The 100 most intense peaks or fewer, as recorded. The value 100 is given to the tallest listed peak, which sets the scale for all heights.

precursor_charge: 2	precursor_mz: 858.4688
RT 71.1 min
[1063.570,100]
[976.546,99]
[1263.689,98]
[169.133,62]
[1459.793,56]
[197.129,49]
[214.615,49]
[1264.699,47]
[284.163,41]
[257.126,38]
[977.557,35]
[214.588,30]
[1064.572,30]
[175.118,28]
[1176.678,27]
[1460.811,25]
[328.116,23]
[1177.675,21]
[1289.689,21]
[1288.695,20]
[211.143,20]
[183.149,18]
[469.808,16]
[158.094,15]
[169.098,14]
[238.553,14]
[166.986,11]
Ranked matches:
  AGQPVSLSPTEFTLLR (confidence 0.90)
Modifications: none
Elemental formula: C77H126N20O24
Monoisotopic mass: 1714.9254 Da
Error: -1.4 ppm
Matched intensity: 70%
Observed mass: 1714.923 Da
Order not shown by the fragments: A1-Q3, P4-V5, P9-L15
Annotated peaks: 158.094 (y1-17), 169.133 (internal PV-28), 175.118 (y1), 197.129 (internal PV), 257.126 (b3), 976.546 (y8), 977.557 (y8 iso1), 1063.570 (y9), 1064.572 (y9 iso1), 1176.678 (y10), 1177.675 (y10 iso1), 1263.689 (y11), 1264.699 (y11 iso1), 1459.793 (y13)

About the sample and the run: The sample is from Mycobacterium tuberculosis. Sample conditions: material: cells; medium: Middlebrook 7H9 with OADC; extract: whole-cell lysate, in-gel trypsin digest. Digestion of the proteins employed trypsin. Data acquired on Q Exactive.